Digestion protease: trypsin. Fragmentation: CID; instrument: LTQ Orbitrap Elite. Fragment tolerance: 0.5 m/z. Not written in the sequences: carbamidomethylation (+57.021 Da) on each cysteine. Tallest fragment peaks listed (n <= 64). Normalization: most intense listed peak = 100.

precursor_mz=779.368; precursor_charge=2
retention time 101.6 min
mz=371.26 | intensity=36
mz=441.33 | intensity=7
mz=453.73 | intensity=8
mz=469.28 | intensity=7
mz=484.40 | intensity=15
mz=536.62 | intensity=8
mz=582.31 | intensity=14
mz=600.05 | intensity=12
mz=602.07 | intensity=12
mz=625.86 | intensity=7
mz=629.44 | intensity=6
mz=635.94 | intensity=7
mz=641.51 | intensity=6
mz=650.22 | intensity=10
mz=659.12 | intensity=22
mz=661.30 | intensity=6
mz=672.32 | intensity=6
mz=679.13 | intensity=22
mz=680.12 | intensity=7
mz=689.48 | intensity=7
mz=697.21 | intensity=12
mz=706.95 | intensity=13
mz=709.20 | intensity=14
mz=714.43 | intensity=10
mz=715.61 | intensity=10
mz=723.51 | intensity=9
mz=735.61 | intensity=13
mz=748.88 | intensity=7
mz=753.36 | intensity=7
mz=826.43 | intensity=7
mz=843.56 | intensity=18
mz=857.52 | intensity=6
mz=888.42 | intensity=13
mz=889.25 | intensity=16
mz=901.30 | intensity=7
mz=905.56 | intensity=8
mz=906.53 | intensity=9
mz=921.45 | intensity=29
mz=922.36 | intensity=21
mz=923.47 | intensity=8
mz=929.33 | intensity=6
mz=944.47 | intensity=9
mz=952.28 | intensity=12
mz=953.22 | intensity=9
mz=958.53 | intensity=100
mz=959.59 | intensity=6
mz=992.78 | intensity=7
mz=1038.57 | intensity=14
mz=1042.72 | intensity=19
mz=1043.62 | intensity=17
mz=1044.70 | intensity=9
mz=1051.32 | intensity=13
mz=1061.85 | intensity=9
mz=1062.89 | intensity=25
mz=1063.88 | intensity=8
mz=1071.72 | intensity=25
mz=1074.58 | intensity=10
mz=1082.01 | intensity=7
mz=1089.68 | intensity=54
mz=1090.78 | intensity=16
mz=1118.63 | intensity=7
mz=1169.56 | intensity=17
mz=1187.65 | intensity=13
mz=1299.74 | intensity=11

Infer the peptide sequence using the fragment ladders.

With a charge of 2+, the precursor at m/z 779.368 amounts to 1556.721 Da as a neutral molecule.

y ladder, starting at 19.018 for water plus a proton, read from the C-terminus:
y(n) 371.26: +352.24 = a gap of unknown composition
y(n) 484.40: +113.14 = L/I
y(n) 714.43: +230.03 = a gap that may be D + D, or E + T, or M + V (this step gives no order)
y(n) 843.56: +129.13 = E
y(n) 958.53: +114.97 = D
y(n) 1071.72: +113.19 = L/I
y(n) 1299.74: +228.02 = a gap that may be D + L/I, or E + V, or M + P, or N + N (this step gives no order)
Last y ion to MH+: 257.99 = a gap consistent with E + E

b ladder as read from the N-terminus, with a proton (1.007) as the base:
b(n) 1074.58: +1073.57 = a gap of unknown composition
b(n) 1187.65: +113.07 = L/I
The whole peptide (MH+ - H2O) lies 352.07 above the last b ion, matching a gap of unknown composition

So far the sequence reads (257.99 Da)(228.02 Da)LDE(230.03 Da)L(352.24 Da), with masses in place of the unread parts. Leu and Ile weigh the same, so both are written L.

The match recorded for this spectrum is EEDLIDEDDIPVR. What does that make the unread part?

257.99 Da is EE, whose residues add up to 258.085.
228.02 Da is DL, whose residues add up to 228.111.
230.03 Da is DD, whose residues add up to 230.054.
352.24 Da is PVR, whose residues add up to 352.222.
Calculated mass 1556.721 Da; observed 1556.721 Da.

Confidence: high
Fragment annotation:
371.26: y3
469.28: b4-H2O
484.40: y4
536.62: y9++
582.31: b5-H2O or y5-NH3
641.51: y11-H2O++
714.43: y6
843.56: y7
958.53: y8
1071.72: y9
1074.58: b9
1169.56: b10-H2O
1187.65: b10
1299.74: y11